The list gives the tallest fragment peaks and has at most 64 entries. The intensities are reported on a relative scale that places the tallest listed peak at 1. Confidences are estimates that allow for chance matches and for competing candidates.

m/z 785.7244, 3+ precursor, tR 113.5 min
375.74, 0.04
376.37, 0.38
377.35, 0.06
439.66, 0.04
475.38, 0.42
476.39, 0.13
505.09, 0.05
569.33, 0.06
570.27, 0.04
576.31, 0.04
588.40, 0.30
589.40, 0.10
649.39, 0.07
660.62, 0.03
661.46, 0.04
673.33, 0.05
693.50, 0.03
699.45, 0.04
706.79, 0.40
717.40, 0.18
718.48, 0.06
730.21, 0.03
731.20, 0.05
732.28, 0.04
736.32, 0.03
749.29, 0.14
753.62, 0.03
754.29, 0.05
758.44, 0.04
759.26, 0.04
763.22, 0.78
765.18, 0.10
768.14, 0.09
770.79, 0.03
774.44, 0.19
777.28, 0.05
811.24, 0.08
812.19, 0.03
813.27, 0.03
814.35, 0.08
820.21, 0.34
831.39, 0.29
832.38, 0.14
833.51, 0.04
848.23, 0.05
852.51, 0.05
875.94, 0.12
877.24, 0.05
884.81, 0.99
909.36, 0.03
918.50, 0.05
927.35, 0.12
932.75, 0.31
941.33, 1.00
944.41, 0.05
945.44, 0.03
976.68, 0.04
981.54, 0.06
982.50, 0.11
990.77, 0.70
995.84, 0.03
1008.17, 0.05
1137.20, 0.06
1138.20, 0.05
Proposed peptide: [TMT6plex]-HM[Oxidation]SEFMEC[Carbamidomethyl]NLNELVK[TMT6plex] (0.85); alternatively [TMT6plex]-HMSEFM[Oxidation]EC[Carbamidomethyl]NLNELVK[TMT6plex] (0.10)
Elemental formula: C95[13C]8H165N23[15N]2O31S3 | Calculated monoisotopic mass: 2354.1475 Da | Error: +1.7 ppm | Bonds covered: 9 of 14 | Species: Homo sapiens | Observed mass: 2354.151 Da
Assignments, taking the likeliest candidate: {"y1": 376.37, "y1 M+1": 377.35, "y2": 475.38, "y2 M+1": 476.39, "b7++": 569.33, "y3": 588.40, "y3 M+1": 589.40, "b8++": 649.39, "y4-H2O": 699.45, "y4": 717.40, "y4 M+1": 718.48, "b4": 730.21, "b10++": 763.22, "b11++": 820.21, "y5": 831.39, "y5 M+1": 832.38, "b5": 877.24, "b12++": 884.81, "b13++": 941.33, "b14++": 990.77}

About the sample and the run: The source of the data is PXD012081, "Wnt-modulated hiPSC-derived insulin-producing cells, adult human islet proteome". The biological material was derived from Homo sapiens. Experimental condition: run type: fraction series; material: hiPSC-derived pancreatic endocrine cells and adult pancreatic islets (mixed in TMT pool); extract: basic pH reversed-phase peptide fraction. The digesting enzyme was trypsin. Spectra from Orbitrap Fusion, fragmentation method CID. Fragment m/z values are accurate only to about 0.5.